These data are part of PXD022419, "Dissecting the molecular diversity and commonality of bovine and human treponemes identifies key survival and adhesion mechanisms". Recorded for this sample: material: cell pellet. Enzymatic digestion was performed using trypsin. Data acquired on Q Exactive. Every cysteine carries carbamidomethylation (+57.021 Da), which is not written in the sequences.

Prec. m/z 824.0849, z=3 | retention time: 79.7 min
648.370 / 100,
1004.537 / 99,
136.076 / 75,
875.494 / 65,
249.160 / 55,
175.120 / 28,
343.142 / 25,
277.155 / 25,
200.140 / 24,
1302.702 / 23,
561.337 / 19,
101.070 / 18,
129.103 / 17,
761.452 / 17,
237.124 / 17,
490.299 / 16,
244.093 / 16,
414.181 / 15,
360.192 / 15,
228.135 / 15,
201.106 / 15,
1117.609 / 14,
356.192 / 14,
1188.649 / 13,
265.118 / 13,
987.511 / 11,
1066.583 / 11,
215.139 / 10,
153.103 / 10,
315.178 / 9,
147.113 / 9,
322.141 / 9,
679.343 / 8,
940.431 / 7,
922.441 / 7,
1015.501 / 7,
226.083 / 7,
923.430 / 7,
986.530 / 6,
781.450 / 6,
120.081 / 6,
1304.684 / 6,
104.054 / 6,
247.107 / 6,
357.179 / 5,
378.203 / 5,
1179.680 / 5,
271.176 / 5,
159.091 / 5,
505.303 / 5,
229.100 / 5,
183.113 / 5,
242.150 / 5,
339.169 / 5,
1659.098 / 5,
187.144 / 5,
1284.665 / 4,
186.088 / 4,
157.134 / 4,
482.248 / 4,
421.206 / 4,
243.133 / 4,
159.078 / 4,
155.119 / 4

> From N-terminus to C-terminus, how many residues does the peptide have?
It contains 22 residues.

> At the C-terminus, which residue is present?
R (arginine).

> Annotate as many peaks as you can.
104.05 [immonium M], 136.08 [immonium Y], 159.08 [internal SA], 175.12 [y1], 186.09 [internal NA], 187.14 [internal TL-CO], 200.14 [internal NL-CO], 201.11 [internal PM-CO], 215.14 [internal TL], 226.08 [internal EN-H2O], 228.14 [internal NL], 229.10 [internal PM], 237.12 [internal YT-CO], 243.13 [internal IE], 244.09 [internal EN], 247.11 [internal YT-H2O], 249.16 [a2], 265.12 [internal YT], 271.18 [y2-NH3], 277.16 [b2], 322.14 [internal TYG], 339.17 [internal IEN-H2O], 343.14 [internal NPM], 357.18 [internal IEN], 360.19 [b3-H2O], 378.20 [b3], 414.18 [internal PMNA], 421.21 [internal TYGV], 490.30 [y4], 561.34 [y5], 648.37 [y6], 679.34 [b6-H2O], 761.45 [y7], 875.49 [y8], 922.44 [b8-H2O], 940.43 [b8], 986.53 [y9-H2O], 987.51 [y9-NH3], 1004.54 [y9], 1117.61 [y10], 1188.65 [y11], 1302.70 [y12]

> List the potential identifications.
LYTYGVENPMNAIENLSATTLR
Match confidence: confident, 99%

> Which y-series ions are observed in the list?
y1, y4, y5, y6, y7, y8, y9, y10, y11 and y12.

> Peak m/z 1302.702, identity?
The annotation at m/z 1302.702 is y12, which stands for the last 12 residues (NAIENLSATTLR), charge 1+.

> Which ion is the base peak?
m/z 648.370 is y6: the last 6 residues (SATTLR), charge 1+.

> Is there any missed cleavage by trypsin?
The peptide contains none.